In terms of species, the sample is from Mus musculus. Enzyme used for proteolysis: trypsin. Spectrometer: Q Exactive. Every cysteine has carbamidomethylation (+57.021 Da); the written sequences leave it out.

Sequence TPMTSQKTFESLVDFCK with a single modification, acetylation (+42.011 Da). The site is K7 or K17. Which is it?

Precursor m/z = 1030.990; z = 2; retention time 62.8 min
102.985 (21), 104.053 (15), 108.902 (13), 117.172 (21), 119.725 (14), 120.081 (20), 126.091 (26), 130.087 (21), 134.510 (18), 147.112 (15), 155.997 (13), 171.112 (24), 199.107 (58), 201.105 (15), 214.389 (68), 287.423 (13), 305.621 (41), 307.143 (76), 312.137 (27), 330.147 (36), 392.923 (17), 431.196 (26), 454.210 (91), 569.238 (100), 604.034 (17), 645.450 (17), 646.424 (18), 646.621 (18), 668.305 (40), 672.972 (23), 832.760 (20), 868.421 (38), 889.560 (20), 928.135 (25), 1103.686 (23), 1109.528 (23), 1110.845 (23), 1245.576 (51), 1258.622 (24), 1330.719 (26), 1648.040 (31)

Localization to K7 is in line with y2 at 307.143, y3 at 454.210 and y4 at 569.238; localization to K17 is not. Answer: K7 (TPMTSQK[+42.0106]TFESLVDFCK).

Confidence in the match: 0.90
Peak annotations: {"y1": 147.112, "y2": 307.143, "y3": 454.210, "y4": 569.238, "y5": 668.305, "y7": 868.421, "y10": 1245.576, "b2": 199.107, "b3": 330.147, "b4": 431.196, "y1-NH3": 130.087, "b3-H2O": 312.137, "a2": 171.112, "imm M": 104.053, "imm F": 120.081, "imm K(ac)-NH3": 126.091}